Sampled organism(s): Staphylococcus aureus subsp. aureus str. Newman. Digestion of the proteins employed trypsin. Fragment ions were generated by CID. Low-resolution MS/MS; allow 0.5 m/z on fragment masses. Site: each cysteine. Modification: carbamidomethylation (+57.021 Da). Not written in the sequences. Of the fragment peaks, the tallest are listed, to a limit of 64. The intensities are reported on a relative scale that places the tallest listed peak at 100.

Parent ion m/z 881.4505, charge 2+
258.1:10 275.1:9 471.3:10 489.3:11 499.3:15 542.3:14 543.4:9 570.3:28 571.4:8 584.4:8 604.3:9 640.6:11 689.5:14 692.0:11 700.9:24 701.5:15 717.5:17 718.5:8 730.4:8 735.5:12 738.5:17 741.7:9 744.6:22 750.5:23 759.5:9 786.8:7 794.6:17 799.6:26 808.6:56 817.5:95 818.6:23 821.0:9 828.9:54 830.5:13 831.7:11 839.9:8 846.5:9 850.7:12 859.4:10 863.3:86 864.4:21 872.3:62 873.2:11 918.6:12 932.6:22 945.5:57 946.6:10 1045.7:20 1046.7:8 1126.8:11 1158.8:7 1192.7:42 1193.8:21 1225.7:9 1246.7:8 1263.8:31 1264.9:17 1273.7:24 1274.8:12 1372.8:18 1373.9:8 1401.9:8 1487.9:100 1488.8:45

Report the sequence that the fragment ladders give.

The precursor appears at m/z 881.4505 with charge 2+; its neutral mass is 1760.886 Da.

y series, reading in from the C-terminus, initial value water plus a proton (19.018):
y(n) 489.3: +470.3 = an unresolved gap
y(n) 604.3: +115.0 = D
y(n) 817.5: +213.2 = tentatively G + R, or N + V, order unknown
y(n) 932.6: +115.1 = D
y(n) 1045.7: +113.1 = L/I
y(n) 1192.7: +147.0 = F
y(n) 1263.8: +71.1 = A
From the last y ion up to MH+: 498.1 = an unresolved gap

The b series goes from the N-terminus, and its starting value is a proton (1.007):
b(n) 499.3: +498.3 = an unresolved gap
b(n) 570.3: +71.0 = A
b(n) 717.5: +147.2 = F
b(n) 830.5: +113.0 = L/I
b(n) 945.5: +115.0 = D
b(n) 1158.8: +213.3 = tentatively G + R, or N + V, order unknown
b(n) 1273.7: +114.9 = D
b(n) 1372.8: +99.1 = V
b(n) 1487.9: +115.1 = D
MH+ minus water minus the last b ion: 256.0 = maybe K/Q + K/Q

That gives (498.3 Da)AFLD(213.3 Da)DVD(256.0 Da); these steps do not settle the rest. L stands for leucine or isoleucine, which have the same mass.

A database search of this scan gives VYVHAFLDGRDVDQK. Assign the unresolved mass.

- VYVH: calculated 498.259, observed 498.3
- GR: calculated 213.123, observed 213.3
- QK: calculated 256.154, observed 256.0
The whole peptide comes to 1760.885 Da, against 1760.886 measured.

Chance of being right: 99%
Labelled peaks: 1487.9 (b(13)+) | 817.5 (y(7)+) | 872.3 (parent-H2O++) | 945.5 (b(8)+) | 808.6 (b(14)++) | 1488.8 (b(13)+ M+1) | 1192.7 (y(10)+) | 1263.8 (y(11)+) | 570.3 (b(5)+) | 700.9 (y(12)++) | 1273.7 (b(11)+) | 750.5 (y(13)++) | 818.6 (y(7)+ M+1) | 744.6 (b(13)++) | 932.6 (y(8)+) | 1193.8 (y(10)+ M+1) | 1045.7 (y(9)+) | 1372.8 (b(12)+) | 717.5 (b(6)+) | 1264.9 (y(11)+ M+1) | 499.3 (b(4)+) | 542.3 (a(5)+) | 689.5 (a(6)+) | 830.5 (b(7)+) | 1274.8 (b(11)+ M+1) | 489.3 (y(4)+) | 471.3 (a(4)+ or y(4)-H2O+) | 946.6 (b(8)+ M+1) | 741.7 (y(13)-H2O++) | 604.3 (y(5)+) | 571.4 (b(5)+ M+1) | 1373.9 (b(12)+ M+1) | 1246.7 (y(11)-NH3+) | 1046.7 (y(9)+ M+1) | 718.5 (b(6)+ M+1) | 1158.8 (b(10)+)